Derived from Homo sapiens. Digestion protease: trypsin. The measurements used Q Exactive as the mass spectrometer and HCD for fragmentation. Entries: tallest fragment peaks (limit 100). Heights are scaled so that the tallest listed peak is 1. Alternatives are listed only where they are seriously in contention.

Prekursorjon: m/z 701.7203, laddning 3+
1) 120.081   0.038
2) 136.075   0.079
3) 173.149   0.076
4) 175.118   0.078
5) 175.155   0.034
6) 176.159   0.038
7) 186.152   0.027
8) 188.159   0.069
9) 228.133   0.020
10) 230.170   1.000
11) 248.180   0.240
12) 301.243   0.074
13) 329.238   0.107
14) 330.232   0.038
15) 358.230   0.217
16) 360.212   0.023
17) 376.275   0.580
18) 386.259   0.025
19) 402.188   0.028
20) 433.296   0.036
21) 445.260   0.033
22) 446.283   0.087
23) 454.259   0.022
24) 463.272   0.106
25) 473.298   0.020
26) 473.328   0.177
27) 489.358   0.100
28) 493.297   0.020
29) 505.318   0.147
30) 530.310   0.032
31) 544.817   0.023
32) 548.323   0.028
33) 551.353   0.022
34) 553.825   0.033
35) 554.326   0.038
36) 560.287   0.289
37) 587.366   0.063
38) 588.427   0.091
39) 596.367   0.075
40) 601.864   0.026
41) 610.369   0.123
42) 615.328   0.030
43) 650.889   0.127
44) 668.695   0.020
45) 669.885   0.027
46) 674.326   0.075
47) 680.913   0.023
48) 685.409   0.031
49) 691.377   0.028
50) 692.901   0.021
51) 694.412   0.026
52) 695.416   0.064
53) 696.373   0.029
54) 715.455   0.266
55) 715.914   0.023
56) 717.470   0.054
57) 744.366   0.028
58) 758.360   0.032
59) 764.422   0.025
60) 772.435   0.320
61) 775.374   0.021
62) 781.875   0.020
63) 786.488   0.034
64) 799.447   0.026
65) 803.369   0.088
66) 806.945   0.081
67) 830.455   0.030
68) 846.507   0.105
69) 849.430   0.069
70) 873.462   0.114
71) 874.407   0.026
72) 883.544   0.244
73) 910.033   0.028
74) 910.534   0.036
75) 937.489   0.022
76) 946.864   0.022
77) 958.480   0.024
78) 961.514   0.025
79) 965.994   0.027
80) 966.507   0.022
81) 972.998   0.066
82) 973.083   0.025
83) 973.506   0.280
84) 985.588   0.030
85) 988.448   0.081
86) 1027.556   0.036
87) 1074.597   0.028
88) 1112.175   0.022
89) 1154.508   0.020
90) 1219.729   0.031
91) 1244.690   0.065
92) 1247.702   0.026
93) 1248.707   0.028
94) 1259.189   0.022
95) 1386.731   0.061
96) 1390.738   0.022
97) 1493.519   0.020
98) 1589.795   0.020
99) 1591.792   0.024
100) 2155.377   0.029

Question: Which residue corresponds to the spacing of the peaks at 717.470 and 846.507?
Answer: Measured gap 129.037 versus residue mass 129.043: a match to glutamate (E).

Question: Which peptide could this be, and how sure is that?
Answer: [+229.1629]-QSN[+0.9840]NEANLREEVLK[+229.1629] (firm, 99%)

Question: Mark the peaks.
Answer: 230.170: intact tag, 376.275: y1, 772.435: y11^2, 560.287: b3, 358.230: b1, 650.889: y9^2, 873.462: y13^2, 846.507: y5, 489.358: y2, 588.427: y3, 803.369: b5, 988.448: b7, 674.326: b4, 717.470: y4, 330.232: a1, 445.260: b2, 758.360: b11^2, 985.588: y6-NH3, 874.407: b6, 775.374: a5, 493.297: y6-NH3^2

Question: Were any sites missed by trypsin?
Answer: Missed cleavages: 1; C-terminal to R9.

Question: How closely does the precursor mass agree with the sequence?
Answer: The error is +0.8 ppm, given a calculated m/z of 701.7197.

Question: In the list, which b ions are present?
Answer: b1, b2, b3, b4, b5, b6, b7 and b11.

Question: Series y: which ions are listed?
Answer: y1, y2, y3, y4, y5, y9, y11 and y13.